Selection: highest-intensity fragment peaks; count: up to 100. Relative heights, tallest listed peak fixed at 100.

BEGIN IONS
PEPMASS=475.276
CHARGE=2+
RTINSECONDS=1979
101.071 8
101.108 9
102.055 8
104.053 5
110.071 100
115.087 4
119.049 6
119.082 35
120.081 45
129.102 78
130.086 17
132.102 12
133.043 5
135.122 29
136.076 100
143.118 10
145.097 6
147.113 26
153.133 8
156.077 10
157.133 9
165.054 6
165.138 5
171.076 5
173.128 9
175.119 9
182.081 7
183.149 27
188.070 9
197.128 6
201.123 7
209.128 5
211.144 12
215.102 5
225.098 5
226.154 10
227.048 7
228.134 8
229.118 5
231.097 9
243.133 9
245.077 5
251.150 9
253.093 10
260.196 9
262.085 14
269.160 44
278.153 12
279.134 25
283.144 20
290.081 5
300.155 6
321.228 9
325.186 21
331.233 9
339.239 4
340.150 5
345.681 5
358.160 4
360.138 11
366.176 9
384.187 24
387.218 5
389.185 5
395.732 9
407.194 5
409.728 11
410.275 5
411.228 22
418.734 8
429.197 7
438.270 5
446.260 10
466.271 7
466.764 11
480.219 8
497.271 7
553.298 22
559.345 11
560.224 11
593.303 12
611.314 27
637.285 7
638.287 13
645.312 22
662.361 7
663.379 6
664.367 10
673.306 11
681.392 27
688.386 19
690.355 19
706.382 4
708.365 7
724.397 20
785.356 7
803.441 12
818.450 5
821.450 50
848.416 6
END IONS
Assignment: KPLNIDHL
Reliability: 99%
Monoisotopic mass: 948.5393 Da
Bond coverage: 7 of 7
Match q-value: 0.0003
Protein match: Troponin T, fast skeletal muscle (Tnnt3, Q9QZ47)
Protein positions: 198-205
Annotated peaks: a1 (101.108); imm(H) (110.071); y1 (132.102); b2-NH3 (209.128); b2 (226.154); y2-H2O (251.150); y2 (269.160); b3-H2O (321.228); internal-PLN (325.186); b3 (339.239); y3-H2O (366.176); y3 (384.187); b7++ (409.728); y7++ (411.228); internal-PLNI (438.270); p-H2O++ (466.271); p-NH3++ (466.764); internal-NIDH (480.219); y4 (497.271); internal-PLNID (553.298); y5-H2O (593.303); y5 (611.314); b6-H2O (663.379); b6-NH3 (664.367); b6 (681.392); internal-PLNIDH (690.355); y6-H2O (706.382); y6 (724.397); y7-H2O (803.441); b7 (818.450); y7 (821.450)

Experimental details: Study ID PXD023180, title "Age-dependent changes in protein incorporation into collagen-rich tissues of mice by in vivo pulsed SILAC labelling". This sample is of Mus musculus origin. Experimental condition: treatment: pulsed SILAC heavy lysine diet. Cleaved with trypsin. Note that fragmentation was by HCD.